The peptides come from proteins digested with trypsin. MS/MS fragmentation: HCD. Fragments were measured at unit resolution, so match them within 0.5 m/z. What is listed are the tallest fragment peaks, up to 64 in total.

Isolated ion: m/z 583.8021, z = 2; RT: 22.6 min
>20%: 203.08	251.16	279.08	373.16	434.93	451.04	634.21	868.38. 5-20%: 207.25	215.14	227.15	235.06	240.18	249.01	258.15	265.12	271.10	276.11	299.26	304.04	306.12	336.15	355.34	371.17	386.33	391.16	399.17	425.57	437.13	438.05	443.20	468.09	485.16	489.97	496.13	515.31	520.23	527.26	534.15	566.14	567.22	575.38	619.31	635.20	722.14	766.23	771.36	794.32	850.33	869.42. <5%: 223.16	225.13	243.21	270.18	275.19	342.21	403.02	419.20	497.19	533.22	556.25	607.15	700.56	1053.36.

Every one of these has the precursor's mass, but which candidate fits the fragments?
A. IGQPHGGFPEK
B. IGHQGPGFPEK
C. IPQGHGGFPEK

The peptide is IGQPHGGFPEK (A). How many b and y ions does each candidate match? 13 for A, 6 for B and 10 for C.

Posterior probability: 99%
Ions assigned: y2+ at 276.11; y3+ at 373.16; y4+ at 520.23; y6+ at 634.21; y7+ at 771.36; y7++ at 386.33; y8+ at 868.38; y8++ at 434.93; y10++ at 527.26; b3+ at 299.26; b5+ at 533.22; b8+ at 794.32; y8-H2O+ at 850.33; b5-H2O+ at 515.31; a3+ at 271.10; a7+ at 619.31; y2-H2O+ or b5-H2O++ at 258.15; y6+ iso1 at 635.20; y8+ iso1 at 869.42